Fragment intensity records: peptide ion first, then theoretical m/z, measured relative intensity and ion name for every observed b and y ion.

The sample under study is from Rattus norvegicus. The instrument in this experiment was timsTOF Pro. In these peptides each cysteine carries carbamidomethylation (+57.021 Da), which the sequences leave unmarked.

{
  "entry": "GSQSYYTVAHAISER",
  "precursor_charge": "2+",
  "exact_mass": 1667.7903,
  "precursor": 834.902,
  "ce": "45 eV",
  "peaks": {"273.119": [100, "b3"],"360.151": [90, "b4"],"504.278": [82, "y4"],"523.215": [64, "b5"],"575.315": [73, "y5"],"686.278": [52, "b6"],"712.374": [62, "y6"],"783.411": [62, "y7"],"882.479": [81, "y8"],"957.431": [43, "b9"],"983.527": [84, "y9"],"1146.590": [59, "y10"],"1396.686": [54, "y12"]}
}

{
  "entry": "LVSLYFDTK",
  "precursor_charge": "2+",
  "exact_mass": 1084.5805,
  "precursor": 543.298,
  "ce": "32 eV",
  "peaks": {"248.160": [44, "y2"],"363.187": [45, "y3"],"510.256": [29, "y4"],"576.339": [33, "b5"],"673.319": [45, "y5"],"723.408": [25, "b6"],"786.403": [26, "y6"],"873.435": [100, "y7"],"972.504": [17, "y8"]}
}

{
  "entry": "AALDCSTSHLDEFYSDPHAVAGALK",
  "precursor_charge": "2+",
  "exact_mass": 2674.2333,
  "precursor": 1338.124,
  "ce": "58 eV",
  "peaks": {"618.255": [31, "b6"],"863.510": [92, "y9"],"943.394": [100, "b9"],"978.537": [66, "y10"],"1056.478": [69, "b10"],"1447.616": [18, "b13"]}
}

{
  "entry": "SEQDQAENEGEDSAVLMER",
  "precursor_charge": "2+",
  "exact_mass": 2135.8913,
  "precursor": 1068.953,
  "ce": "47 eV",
  "peaks": {"345.140": [58, "b3"],"435.202": [77, "y3"],"460.167": [11, "b4"],"548.286": [100, "y4"],"588.226": [57, "b5"],"647.354": [53, "y5"],"659.263": [45, "b6"],"718.392": [11, "y6"],"788.306": [66, "b7"],"805.424": [40, "y7"],"902.349": [25, "b8"],"920.451": [37, "y8"],"1031.391": [48, "b9"],"1049.493": [37, "y9"],"1088.413": [30, "b10"],"1106.515": [41, "y10"],"1217.455": [30, "b11"],"1235.557": [28, "y11"],"1349.600": [38, "y12"],"1478.643": [34, "y13"],"1549.680": [23, "y14"],"1589.620": [26, "b15"],"1677.738": [26, "y15"]}
}

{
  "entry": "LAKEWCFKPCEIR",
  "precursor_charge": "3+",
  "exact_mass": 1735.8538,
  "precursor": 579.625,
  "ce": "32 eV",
  "peaks": {"288.203": [53, "y2"],"337.668": [93, "y5^2"],"417.246": [69, "y3"],"442.266": [57, "b4"],"475.250": [79, "y7^2"],"555.265": [62, "y8^2"],"577.276": [22, "y4"],"648.305": [61, "y9^2"],"674.329": [99, "y5"],"712.826": [53, "y10^2"],"776.874": [100, "y11^2"],"788.376": [48, "b6"],"802.424": [47, "y6"],"812.392": [92, "y12^2"],"935.444": [32, "b7"],"949.492": [54, "y7"],"1109.523": [41, "y8"]}
}